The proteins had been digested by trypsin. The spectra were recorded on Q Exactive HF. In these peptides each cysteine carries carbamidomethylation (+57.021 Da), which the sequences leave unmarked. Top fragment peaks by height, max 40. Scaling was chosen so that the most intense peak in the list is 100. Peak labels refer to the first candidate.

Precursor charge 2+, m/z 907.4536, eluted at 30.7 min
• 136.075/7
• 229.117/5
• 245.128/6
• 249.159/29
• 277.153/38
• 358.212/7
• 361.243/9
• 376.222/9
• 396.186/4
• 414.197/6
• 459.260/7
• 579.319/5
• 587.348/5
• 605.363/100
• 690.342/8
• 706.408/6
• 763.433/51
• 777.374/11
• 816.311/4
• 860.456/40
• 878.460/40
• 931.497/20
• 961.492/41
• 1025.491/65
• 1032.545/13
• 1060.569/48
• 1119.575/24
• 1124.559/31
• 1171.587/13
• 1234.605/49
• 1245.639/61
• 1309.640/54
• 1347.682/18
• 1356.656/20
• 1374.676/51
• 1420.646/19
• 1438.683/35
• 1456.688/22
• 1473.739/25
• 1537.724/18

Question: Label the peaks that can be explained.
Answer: 361.243: y3 +ITK, 605.363: y5 +PF, 706.408: y6 +T, 763.433: y7 +G, 878.460: y8 +N(+0.98), 1025.491: y9 +M(+15.99), 1124.559: y10 +V, 1309.640: y12 +GQ, 1438.683: y13 +E, 277.153: b2 +IY, 376.222: b3 +V, 690.342: b6 +EGQ, 587.348: y5-H2O, 961.492: y9-CH4SO, 1060.569: y10-CH4SO, 1234.605: y11-H2O, 1245.639: y12-CH4SO, 1374.676: y13-CH4SO, 358.212: b3-H2O, 249.159: a2, 229.117: int VE, 245.128: int PF, 414.197: int VEGQ, 459.260: int TPFI, 136.075: immonium Y

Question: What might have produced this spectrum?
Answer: IYVEGQVM(+15.99)N(+0.98)GTPFITK
Confidence: 0.99
Close rivals: none

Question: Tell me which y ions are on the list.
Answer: y3, y5, y6, y7, y8, y9, y10, y12 and y13.

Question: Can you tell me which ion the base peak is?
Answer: It is y5 at m/z 605.363: the last 5 residues (PFITK), charge 1+.

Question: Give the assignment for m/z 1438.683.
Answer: The peak at m/z 1438.683 is assigned to y13, which represents the last 13 residues (EGQVMNGTPFITK), charge 1+.